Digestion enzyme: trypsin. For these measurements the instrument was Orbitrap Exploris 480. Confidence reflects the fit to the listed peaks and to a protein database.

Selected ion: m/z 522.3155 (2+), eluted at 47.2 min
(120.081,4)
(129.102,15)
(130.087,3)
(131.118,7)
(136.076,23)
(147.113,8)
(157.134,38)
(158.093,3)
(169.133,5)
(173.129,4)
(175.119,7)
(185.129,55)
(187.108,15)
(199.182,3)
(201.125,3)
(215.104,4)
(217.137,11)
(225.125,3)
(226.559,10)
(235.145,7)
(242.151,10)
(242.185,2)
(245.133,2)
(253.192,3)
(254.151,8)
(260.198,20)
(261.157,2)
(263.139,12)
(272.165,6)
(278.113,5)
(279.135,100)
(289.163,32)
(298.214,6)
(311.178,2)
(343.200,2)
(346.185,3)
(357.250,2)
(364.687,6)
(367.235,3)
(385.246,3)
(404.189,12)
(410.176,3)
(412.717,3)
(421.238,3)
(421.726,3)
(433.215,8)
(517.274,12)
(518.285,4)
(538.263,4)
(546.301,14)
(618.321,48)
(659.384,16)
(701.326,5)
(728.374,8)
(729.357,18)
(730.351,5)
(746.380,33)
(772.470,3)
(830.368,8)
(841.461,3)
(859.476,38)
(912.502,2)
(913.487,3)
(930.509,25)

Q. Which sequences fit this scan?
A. {"IASIIISGNR": "high"}

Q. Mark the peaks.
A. b(2)+ 185.129, a(2)+ 157.134, y(2)+ 289.163, y(6)+ 659.384, y(5)+ 546.301, y(4)+ 433.215, b(3)-H2O+ 254.151, y(1)+ 175.119, b(4)+ 385.246, b(4)-H2O+ 367.235, y(1)-NH3+ 158.093, y(7)+ 772.470, y(3)+ 346.185, a(4)+ 357.250
Likely interfering peptide: IALQTLDGGR, charge 2, m/z 522.30; its peaks: b(3)+ 298.214, y(4)+ 404.189, y(5)+ 517.274, y(6)+ 618.321, y(7)+ 746.380, y(9)+ 930.509